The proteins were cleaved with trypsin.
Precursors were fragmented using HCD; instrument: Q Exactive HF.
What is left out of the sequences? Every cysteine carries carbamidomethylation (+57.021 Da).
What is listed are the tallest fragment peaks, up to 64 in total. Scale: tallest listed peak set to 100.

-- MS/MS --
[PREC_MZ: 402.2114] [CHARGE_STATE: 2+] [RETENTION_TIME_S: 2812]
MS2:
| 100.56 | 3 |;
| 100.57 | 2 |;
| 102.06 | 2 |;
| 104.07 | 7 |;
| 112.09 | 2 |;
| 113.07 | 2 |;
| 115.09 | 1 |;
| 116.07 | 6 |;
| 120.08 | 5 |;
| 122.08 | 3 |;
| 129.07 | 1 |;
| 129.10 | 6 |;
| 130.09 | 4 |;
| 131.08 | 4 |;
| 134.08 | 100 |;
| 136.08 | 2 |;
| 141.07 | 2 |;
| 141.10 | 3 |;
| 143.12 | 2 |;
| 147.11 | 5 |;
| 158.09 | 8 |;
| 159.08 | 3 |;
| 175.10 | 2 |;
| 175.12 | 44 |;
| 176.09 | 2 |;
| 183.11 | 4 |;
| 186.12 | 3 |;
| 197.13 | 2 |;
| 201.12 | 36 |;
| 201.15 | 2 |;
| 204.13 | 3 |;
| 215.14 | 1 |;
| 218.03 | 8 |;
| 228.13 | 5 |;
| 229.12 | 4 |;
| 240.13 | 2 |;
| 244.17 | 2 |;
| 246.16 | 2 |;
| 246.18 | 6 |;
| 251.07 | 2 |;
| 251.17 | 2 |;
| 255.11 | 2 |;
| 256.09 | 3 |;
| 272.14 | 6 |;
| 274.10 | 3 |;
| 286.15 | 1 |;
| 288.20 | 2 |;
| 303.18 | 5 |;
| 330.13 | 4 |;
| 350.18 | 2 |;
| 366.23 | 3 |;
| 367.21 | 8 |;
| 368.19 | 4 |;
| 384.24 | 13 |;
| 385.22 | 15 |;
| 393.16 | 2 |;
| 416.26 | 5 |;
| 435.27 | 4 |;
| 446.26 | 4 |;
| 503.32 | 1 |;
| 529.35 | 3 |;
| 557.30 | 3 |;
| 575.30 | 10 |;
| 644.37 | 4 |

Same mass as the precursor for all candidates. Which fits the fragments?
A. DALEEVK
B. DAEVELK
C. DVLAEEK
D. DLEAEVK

D, i.e. DLEAEVK. Ion matches (b and y): 2 for A, 1 for B, 1 for C and 5 for D.

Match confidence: probable
Annotation: 147.11 y1 | 246.18 y2 | 446.26 y4 | 575.30 y5 | 229.12 b2 | 129.10 y1-H2O | 130.09 y1-NH3 | 557.30 y5-H2O | 201.12 a2 | 102.06 imm E